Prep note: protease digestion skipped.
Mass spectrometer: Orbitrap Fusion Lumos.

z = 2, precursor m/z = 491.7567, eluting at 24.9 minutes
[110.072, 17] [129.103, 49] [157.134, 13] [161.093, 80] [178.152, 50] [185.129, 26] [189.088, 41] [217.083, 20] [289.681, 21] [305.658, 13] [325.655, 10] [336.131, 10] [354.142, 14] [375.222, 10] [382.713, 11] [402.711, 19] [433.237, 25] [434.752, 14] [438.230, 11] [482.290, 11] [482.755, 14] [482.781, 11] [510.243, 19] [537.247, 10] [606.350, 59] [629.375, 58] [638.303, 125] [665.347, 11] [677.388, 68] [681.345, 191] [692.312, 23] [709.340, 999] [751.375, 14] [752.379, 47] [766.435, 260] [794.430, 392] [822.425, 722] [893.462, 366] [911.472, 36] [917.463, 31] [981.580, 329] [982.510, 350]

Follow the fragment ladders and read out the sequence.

Since the precursor at m/z 491.7567 has charge 2+, its neutral mass is 981.499 Da.

Take water plus a proton (19.018) as the start and read the y series from the C-terminus:
y2 161.093: +142.075 = maybe A + A
y 629.375: +468.282 = a stretch of undetermined residues
y 766.435: +137.060 = H
From the last y ion to the whole peptide (MH+): 216.07 = a gap that fits D + T, or E + S (order open)

Series: b; read from: N-terminus; start: a proton (1.007):
b2 217.083: +216.076 = a gap that fits C + L/I, or D + T, or E + S (order open)
b3 354.142: +137.059 = H
b4 510.243: +156.101 = R
b5 638.303: +128.060 = Q
b6 709.340: +71.037 = A
b7 822.425: +113.085 = L/I
b8 893.462: +71.037 = A
How far from the last b ion to MH+ minus water? 71.03 = A

Putting the steps together: [216.076 Da]HRQALAA. This is not a full sequence. Leu and Ile weigh the same, so both are written L.

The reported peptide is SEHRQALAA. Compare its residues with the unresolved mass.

- SE: calculated 216.075, observed 216.076
Its calculated mass is 981.499 Da, and the precursor gives 981.499.

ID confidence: very strong, 99%
Identified fragments:
ion	m/z
H immonium	110.072
AL-CO internal	157.134
y2	161.093
AL internal	185.129
a2	189.088
b2	217.083
b3-H2O	336.131
b3	354.142
b7-H2O^2	402.711
b8-H2O^2	438.230
parent-H2O^2	482.755
b4	510.243
y6	629.375
b5	638.303
a6	681.345
b6-NH3	692.312
b6	709.340
y7	766.435
a7	794.430
b7	822.425
b8	893.462
parent	982.510